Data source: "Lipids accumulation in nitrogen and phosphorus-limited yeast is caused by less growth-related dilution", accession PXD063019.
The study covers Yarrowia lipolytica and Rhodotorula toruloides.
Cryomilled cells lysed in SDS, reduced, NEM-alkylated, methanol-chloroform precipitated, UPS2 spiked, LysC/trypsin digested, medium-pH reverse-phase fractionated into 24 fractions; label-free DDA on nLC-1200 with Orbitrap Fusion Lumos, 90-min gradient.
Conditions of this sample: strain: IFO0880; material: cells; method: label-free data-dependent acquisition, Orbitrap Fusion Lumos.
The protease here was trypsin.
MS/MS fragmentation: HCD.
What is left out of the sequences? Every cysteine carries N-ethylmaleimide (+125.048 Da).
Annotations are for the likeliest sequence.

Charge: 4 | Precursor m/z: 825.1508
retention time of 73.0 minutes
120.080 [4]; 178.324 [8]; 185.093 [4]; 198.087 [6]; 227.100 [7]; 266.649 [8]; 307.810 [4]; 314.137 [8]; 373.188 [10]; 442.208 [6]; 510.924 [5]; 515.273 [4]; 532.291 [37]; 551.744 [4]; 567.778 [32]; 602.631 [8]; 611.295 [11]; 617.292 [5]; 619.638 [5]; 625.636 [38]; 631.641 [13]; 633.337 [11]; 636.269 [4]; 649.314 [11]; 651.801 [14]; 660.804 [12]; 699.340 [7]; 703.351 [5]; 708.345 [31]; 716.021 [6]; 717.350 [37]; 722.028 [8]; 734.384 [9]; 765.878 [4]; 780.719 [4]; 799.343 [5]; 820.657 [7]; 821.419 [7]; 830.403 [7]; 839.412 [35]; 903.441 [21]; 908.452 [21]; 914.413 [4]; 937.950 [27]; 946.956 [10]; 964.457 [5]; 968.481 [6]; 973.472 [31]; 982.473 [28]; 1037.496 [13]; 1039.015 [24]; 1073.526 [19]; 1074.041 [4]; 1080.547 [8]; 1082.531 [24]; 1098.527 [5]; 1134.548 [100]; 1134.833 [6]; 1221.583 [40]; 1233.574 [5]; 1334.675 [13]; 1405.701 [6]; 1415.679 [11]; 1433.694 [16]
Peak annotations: y4 = 532.291; y4 2+ = 266.649; y5 = 633.337; y6 = 734.384; y7 = 821.419; y8 = 908.452; y9 = 1037.496; y10 = 1134.548; y10 2+ = 567.778; y11 = 1221.583; y11 2+ = 611.295; y12 = 1334.675; y13 = 1405.701; y13 2+ = 703.351; b8 = 799.343; b12 = 1233.574; b12 2+ = 617.292; b13 2+ = 660.804; b14 = 1433.694; b14 2+ = 717.350; b15 2+ = 765.878; b15 3+ = 510.924; b16 2+ = 839.412; b17 2+ = 903.441; b17 3+ = 602.631; b18 2+ = 946.956; b18 3+ = 631.641; b19 2+ = 982.473; b20 2+ = 1039.015; b21 2+ = 1082.531; b21 3+ = 722.028; b11-H2O 2+ = 551.744; b13-H2O 2+ = 651.801; b14-H2O = 1415.679; b14-H2O 2+ = 708.345; b16-H2O 2+ = 830.403; b18-H2O 2+ = 937.950; b19-H2O 2+ = 973.472; b21-H2O 2+ = 1073.526; precursor-H2O 4+ = 820.657; SP internal = 185.093; SPE internal = 314.137; PFQ internal = 373.188; imm. F = 120.080
Peptide candidates:
1) EGLSSGHMPHSISLPFQSALSPESSTTPPYR - 0.99
Molecular formula: C144H221N39O48S; Calculated monoisotopic mass: 3296.5772 Da; Error: -0.9 ppm; Backbone bonds with an ion: 17 of 30; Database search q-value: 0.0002; Observed mass: 3296.574 Da; Order taken from the database: E1-M8, P9-I12, P28-R31